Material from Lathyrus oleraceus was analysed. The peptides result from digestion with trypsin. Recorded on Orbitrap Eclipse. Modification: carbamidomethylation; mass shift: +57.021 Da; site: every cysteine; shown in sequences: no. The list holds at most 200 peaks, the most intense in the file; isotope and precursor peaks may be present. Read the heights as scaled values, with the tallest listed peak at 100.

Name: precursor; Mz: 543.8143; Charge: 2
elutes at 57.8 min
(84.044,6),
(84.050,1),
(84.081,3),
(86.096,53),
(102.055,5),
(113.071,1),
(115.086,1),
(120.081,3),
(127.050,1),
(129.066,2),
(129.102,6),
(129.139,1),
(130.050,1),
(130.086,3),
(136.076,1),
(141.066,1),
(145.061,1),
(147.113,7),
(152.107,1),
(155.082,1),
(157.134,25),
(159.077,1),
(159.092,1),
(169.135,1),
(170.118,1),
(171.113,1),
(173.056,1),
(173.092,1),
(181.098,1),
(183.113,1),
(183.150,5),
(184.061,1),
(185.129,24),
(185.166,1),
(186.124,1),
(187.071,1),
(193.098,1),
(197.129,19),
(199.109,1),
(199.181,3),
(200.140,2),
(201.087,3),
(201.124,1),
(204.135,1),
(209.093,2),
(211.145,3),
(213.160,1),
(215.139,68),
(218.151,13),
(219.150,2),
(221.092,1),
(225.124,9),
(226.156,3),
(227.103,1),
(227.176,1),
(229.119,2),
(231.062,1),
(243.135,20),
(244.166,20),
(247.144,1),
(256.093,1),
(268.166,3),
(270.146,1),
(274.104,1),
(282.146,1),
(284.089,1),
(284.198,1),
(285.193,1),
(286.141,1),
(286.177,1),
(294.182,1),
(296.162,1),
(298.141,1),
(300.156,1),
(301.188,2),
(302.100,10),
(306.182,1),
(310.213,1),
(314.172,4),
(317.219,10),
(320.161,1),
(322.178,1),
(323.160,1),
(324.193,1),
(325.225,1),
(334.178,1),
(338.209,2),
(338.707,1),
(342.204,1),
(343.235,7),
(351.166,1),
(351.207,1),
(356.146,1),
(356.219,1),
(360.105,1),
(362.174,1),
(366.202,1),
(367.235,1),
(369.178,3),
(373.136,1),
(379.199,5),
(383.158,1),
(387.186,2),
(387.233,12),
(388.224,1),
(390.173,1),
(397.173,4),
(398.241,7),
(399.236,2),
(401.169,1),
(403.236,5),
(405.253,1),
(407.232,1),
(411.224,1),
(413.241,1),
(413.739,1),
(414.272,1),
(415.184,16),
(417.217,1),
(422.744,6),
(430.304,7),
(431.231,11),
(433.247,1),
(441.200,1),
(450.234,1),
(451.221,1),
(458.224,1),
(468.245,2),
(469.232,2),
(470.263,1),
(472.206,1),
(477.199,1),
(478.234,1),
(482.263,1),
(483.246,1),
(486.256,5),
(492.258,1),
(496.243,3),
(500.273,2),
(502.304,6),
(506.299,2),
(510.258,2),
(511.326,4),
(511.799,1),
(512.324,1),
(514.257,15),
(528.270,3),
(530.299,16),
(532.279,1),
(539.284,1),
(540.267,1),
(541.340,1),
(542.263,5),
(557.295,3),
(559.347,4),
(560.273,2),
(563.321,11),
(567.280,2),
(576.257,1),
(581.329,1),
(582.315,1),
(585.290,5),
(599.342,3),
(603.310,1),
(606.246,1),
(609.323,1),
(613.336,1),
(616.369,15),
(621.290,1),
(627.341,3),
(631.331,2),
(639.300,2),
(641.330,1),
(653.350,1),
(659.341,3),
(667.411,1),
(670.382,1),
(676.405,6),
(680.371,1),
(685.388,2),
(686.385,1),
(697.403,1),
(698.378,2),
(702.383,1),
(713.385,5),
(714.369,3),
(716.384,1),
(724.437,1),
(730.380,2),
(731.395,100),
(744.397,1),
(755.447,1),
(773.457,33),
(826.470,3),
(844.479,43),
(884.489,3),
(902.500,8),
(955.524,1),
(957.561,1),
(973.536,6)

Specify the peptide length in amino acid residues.
Length: 10 residues.

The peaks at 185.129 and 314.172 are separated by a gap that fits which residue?
Delta = 129.043; match: glutamate (E) (residue mass 129.043).

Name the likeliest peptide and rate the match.
LAEPLGYVPK 0.99

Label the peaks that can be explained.
immonium E-H2O 84.044, immonium K-NH3 84.081, immonium L/I 86.096, immonium E 102.055, y_1-H2O 129.102, y_1-NH3 130.086, immonium Y 136.076, y_1 147.113, a_2 157.134, b_2 185.129, y_2-H2O 226.156, y_2 244.166, internal PLG 268.166, a_3 286.177, b_3-H2O 296.162, internal AEP 298.141, b_3 314.172, internal GYV 320.161, y_3-H2O 325.225, internal LGY 334.178, y_3 343.235, y_7++ 387.233, b_4 411.224, internal GYVP 417.217, internal PLGY 431.231, internal LGYV 433.247, y_4 506.299, internal PLGYV 530.299, y_5 563.321, b_6 581.329, y_6 676.405, b_7 744.397, y_7 773.457, y_8-H2O 884.489, y_8 902.500, y_9-H2O 955.524, y_9 973.536
Probable second peptide in the scan: FVDDEPTTGGVIPPGK (3+), giving y_2 204.135, b_2 247.144, y_3 301.188, b_3 362.174, y_4 398.241, b_4 477.199, y_5 511.326, b_5 606.246, y_7 667.411, y_8 724.437